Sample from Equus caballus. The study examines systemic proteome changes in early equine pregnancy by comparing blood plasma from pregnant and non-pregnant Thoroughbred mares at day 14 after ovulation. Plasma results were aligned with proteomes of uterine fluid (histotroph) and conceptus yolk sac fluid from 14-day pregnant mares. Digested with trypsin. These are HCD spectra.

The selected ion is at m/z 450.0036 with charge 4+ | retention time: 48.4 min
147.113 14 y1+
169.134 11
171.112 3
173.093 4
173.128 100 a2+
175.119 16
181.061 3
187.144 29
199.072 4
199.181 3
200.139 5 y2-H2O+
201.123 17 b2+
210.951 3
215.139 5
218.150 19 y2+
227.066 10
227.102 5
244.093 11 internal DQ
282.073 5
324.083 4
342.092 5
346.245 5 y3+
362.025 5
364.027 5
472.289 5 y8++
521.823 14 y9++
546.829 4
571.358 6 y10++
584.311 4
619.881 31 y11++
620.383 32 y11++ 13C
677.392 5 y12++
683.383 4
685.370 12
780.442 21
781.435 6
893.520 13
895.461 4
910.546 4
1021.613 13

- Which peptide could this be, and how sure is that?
  SLDQDPVVRAQEIKAK
Chance of being right: 99%

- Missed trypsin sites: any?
  Uncut after R9 and K14; total 2.